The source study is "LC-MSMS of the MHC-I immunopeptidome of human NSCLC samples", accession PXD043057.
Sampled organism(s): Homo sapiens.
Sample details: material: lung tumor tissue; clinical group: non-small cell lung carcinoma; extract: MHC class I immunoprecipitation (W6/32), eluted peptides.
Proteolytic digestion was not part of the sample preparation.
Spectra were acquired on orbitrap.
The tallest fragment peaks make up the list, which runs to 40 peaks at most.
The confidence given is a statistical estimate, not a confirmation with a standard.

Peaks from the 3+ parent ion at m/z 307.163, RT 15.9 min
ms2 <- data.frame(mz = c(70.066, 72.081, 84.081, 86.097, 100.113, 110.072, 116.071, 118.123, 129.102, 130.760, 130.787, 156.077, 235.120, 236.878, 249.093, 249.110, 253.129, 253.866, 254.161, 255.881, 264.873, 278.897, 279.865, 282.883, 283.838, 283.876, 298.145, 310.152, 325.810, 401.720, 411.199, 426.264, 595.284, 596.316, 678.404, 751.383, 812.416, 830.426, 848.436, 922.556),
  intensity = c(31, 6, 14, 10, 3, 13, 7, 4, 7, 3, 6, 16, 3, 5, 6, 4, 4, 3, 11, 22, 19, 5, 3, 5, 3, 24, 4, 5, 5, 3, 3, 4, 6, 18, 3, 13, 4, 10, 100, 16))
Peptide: APRPSTGPH (firm)
Molecular formula: C39H62N14O12
Cleavages seen: 7 of 8
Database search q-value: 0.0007
Neutral mass: 918.467 Da
Residues the ladder does not order: P4-S5
Peak labels: 70.066 (immonium P); 110.072 (immonium H); 156.077 (y1); 235.120 (y2-H2O); 253.129 (y2); 254.161 (int PR); 298.145 (y6++); 310.152 (y3); 411.199 (y4); 595.284 (y6); 596.316 (int PRPSTG); 751.383 (y7); 830.426 (y8-H2O); 848.436 (y8)